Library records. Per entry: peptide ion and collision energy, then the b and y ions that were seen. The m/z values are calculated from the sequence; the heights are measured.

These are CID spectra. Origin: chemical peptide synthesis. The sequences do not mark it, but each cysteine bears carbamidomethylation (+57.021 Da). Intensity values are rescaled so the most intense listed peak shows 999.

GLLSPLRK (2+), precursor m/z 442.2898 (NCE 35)
737.467: 90 "b7+"
713.467: 340 "y6+"
600.383: 999 "y5+"
581.366: 10 "b6+"
513.351: 879 "y4+"
416.298: 50 "y3+"
413.779: 110 "y7++"
371.229: 200 "b4+"
369.237: 30 "b7++"
357.237: 719 "y6++"
303.214: 20 "y2+"
300.695: 130 "y5++"
284.197: 190 "b3+"
257.179: 130 "y4++"
171.113: 150 "b2+"
147.113: 30 "y1+"

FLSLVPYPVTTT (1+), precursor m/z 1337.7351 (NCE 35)
1218.677: 180 "b11+"
1190.667: 30 "y11+"
1117.629: 120 "b10+"
1077.583: 30 "y10+"
1016.582: 140 "b9+"
990.551: 30 "y9+"
917.513: 70 "b8+"
877.467: 90 "y8+"
820.460: 90 "b7+"
778.398: 999 "y7+"
560.344: 40 "b5+"
518.282: 190 "y5+"

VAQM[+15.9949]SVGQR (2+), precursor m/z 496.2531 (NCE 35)
892.431: 30 "y8+"
821.393: 200 "y7+"
817.387: 120 "b8+"
693.335: 350 "y6+"
689.329: 30 "b7+"
632.307: 120 "b6+"
546.299: 290 "y5+"
533.239: 70 "b5+"
459.267: 160 "y4+"
446.207: 539 "b4+"
411.200: 999 "y7++"
360.199: 669 "y3+"
347.171: 30 "y6++"
303.178: 80 "y2+"
299.171: 100 "b3+"
175.119: 110 "y1+"
171.113: 50 "b2+"